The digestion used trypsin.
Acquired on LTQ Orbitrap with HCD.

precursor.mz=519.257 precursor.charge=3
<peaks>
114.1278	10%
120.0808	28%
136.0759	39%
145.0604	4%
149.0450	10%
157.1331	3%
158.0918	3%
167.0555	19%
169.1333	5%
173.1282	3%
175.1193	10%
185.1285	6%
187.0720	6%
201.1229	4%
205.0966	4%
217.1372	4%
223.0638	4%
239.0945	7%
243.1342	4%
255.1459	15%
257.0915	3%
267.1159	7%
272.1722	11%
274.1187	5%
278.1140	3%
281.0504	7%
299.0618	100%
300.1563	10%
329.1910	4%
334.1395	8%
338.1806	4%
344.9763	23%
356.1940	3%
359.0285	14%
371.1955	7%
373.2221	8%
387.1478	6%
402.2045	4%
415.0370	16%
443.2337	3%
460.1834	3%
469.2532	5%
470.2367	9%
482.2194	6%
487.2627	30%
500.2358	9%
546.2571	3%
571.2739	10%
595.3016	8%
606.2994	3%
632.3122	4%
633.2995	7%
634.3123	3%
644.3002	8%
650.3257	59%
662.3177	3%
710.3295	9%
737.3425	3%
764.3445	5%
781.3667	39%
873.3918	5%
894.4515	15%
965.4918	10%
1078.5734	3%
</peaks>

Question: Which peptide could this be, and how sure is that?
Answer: GSFGELALMYNTPR 99%

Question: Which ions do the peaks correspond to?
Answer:
y5 650.3257
y6 781.3667
Y immonium 136.0759
y4 487.2627
F immonium 120.0808
y7 894.4515
y2-NH3 255.1459
y2 272.1722
GEL internal 300.1563
y1 175.1193
y8 965.4918
y4-NH3 470.2367
y3 373.2221
FGE internal 334.1395
b7-H2O 644.3002
y10-H2O^2 595.3016
GELA internal 371.1955
y5-NH3 633.2995
LA internal 185.1285
GE internal 187.0720
y6-NH3 764.3445
b3-H2O 274.1187
y4-H2O 469.2532
y5-H2O 632.3122
FG internal 205.0966
EL internal 243.1342
b2 145.0604
LA-CO internal 157.1331
y9 1078.5734
YN internal 278.1140
b7 662.3177
y3-NH3 356.1940
b5-H2O 460.1834
y1-NH3 158.0918

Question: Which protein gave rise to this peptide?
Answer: cAMP-dependent protein kinase type II-alpha regulatory subunit (Prkar2a, P12367), residues 201 to 214 (not unique: other genes encoding it, 1).

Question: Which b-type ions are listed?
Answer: b2 and b7.

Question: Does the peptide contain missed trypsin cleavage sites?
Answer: No.

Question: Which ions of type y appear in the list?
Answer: y1, y2, y3, y4, y5, y6, y7, y8 and y9.